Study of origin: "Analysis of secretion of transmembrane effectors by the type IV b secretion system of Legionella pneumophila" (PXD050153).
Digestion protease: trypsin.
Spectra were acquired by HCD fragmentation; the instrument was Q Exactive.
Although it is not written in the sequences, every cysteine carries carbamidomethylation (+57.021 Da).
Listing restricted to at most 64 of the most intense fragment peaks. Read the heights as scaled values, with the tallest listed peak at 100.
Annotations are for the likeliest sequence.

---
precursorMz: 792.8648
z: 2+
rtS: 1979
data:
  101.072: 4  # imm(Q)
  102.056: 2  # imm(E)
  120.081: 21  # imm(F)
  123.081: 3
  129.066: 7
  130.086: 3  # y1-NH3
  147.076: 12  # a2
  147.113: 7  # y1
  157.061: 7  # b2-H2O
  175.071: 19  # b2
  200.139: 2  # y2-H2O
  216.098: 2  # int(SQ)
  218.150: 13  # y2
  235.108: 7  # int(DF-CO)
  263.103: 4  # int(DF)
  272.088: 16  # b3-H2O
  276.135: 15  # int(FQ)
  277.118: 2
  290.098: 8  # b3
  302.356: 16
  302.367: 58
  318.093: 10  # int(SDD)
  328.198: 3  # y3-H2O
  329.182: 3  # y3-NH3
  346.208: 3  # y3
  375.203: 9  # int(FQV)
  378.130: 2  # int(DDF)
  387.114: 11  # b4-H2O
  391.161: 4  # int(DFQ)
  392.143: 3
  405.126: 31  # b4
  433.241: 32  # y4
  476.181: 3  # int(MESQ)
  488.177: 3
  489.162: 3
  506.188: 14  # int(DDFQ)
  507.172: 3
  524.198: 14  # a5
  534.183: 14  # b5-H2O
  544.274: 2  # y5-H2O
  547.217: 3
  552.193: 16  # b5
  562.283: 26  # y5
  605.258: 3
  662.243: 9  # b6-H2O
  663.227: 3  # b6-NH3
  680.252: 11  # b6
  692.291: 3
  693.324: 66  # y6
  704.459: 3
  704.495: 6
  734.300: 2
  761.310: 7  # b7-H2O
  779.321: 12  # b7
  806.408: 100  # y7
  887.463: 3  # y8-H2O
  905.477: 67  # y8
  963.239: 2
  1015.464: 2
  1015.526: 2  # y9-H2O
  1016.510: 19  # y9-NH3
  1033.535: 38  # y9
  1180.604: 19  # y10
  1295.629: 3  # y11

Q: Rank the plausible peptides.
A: SSDDFQVIMESQAK
Assignment confidence: 99%

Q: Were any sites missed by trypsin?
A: No missed cleavages.